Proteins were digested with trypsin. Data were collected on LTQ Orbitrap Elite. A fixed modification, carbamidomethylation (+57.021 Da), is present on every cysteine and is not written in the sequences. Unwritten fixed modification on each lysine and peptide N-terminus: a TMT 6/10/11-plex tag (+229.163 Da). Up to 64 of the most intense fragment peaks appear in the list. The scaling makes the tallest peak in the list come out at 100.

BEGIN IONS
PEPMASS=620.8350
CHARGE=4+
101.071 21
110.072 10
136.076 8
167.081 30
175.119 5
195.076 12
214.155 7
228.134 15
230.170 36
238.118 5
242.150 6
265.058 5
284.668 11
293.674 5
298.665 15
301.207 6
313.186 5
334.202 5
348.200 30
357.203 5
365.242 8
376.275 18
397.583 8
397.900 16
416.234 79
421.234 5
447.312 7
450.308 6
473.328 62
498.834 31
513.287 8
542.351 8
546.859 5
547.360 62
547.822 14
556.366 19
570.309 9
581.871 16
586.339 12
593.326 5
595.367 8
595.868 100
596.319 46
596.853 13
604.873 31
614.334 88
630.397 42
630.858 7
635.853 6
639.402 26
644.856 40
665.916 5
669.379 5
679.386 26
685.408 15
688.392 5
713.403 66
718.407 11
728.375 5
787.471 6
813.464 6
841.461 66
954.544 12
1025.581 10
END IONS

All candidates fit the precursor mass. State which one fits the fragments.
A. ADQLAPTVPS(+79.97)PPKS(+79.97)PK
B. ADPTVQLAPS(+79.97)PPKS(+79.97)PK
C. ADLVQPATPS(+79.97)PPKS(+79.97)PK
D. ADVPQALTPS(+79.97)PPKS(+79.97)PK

ADPTVQLAPS(+79.97)PPKS(+79.97)PK, option B. Ion types: b and y; matched: 8 for A, 13 for B, 8 for C and 8 for D.

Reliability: high
Fragment annotation: b4 614.334, b2 416.234, b6 841.461, b5 713.403, y2 473.328, y6-H3PO4++ 547.360, b4-H2O 596.319, cleaved tag 230.170, y5-H3PO4++ 498.834, y8-H3PO4++ 679.386, imm Q 101.071, y1 376.275, y6+++ 397.900, internal-VQ 228.134, a5 685.408, y5++ 547.822, a4 586.339, b7 954.544, b8 1025.581, b3 513.287, y3-H3PO4 542.351, internal-QL-CO 214.155, y7-H3PO4++ 630.858, b1 301.207, a6 813.464, internal-QL 242.150, y4-H3PO4++ 450.308, y8++ 728.375, internal-QLA 313.186, internal-PS(+79.97) 265.058